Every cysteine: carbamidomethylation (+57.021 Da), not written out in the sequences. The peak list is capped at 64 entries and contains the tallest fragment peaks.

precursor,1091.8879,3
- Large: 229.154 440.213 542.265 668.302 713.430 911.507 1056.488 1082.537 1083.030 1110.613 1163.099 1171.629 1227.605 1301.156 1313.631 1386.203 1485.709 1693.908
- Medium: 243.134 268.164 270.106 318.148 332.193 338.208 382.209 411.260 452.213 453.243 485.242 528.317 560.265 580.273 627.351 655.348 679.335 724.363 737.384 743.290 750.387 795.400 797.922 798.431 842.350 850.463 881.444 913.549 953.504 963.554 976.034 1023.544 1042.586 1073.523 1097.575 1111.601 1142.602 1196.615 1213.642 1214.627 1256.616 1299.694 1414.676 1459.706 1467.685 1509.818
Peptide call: ELLM[+15.9949]GIFEMGWEKPSPIQEESIPIALSGR, probability 99%
Mass error: -1.3 ppm
Intensity explained: 41%
Protein: Probable ATP-dependent RNA helicase DDX6 (Ddx6, P54823)
Residues: 106-134
Taxon: Mus musculus
Observed mass: 3272.642 Da
Peaks accounted for: b2 at 243.13, int. LM[+15.9949]G at 318.15, b3-H2O at 338.21, int. SIPI at 411.26, b4-H2O at 485.24, b5-H2O at 542.27, b5 at 560.27, b6-H2O at 655.35, y7 at 713.43, y17²⁺ at 911.51, y9 at 913.55, y18²⁺ at 976.03, y10 at 1042.59, y20²⁺ at 1097.58, y21²⁺ at 1163.10, y11 at 1171.63, y22²⁺ at 1227.61, y12 at 1299.69, y23²⁺ at 1301.16, b24²⁺ at 1386.20, y26²⁺ at 1459.71, y14 at 1509.82, y16 at 1693.91

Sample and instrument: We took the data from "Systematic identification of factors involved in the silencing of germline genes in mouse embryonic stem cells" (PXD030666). The biological source of the sample is Mus musculus. Recorded for this sample: material: embryonic stem cells; genotype: Usp7 knockout; treatment: anti-USP7 immunoprecipitation; extract: USP7 immunoprecipitate. The proteins underwent trypsin digestion. Tandem mass spectra were obtained on Q Exactive Plus.